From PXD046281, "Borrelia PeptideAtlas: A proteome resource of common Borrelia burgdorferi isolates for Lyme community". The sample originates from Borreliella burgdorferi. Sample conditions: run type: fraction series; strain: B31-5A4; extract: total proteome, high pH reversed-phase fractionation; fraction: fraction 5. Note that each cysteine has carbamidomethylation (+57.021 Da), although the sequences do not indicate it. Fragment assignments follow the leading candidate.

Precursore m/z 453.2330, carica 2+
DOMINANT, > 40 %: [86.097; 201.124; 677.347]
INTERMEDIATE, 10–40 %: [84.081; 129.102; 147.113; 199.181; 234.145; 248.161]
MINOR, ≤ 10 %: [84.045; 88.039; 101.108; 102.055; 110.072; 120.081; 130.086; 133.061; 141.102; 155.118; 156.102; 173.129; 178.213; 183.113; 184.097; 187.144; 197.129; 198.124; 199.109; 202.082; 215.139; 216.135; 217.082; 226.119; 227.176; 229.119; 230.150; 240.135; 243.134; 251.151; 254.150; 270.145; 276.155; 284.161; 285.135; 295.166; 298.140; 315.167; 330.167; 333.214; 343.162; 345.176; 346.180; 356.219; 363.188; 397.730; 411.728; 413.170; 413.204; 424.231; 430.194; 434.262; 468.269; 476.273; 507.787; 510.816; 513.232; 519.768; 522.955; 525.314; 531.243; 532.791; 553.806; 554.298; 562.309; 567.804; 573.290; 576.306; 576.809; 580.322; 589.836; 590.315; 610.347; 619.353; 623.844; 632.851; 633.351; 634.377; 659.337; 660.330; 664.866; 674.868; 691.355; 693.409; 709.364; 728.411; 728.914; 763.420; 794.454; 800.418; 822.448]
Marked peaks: y1 +K at 147.11, y2 +T at 248.16, y3 +N[+0.9840] at 363.19, y4 +L at 476.27, y5 +N at 590.32, y6 +S at 677.35, b2 +DI at 229.12, b4 +SN at 430.19, y1-H2O at 129.10, y1-NH3 at 130.09, y2-H2O at 230.15, y3-H2O at 345.18, y5-NH3 at 573.29, y6-H2O at 659.34, b3-H2O at 298.14, b4-NH3 at 413.17, a1 at 88.04, a2 at 201.12, internal SN at 202.08, internal N[+0.9840]T at 217.08, internal ISN at 315.17, internal LN[+0.9840]T at 330.17, internal NLN[+0.9840] at 343.16, imm. K-NH3 at 84.08, imm. L/I at 86.10, imm. K at 101.11, y6-H2O iso1 at 660.33
Peptide matches:
* DISNLN[+0.9840]TK (prob. 99%)
Mods: deamidation on N6 | Formula: C37H64N10O16 | Monoisotopic mass: 904.4502 Da | Precursor error: +1.4 ppm | Share of listed intensity explained: 64% | Bond coverage: 6 of 7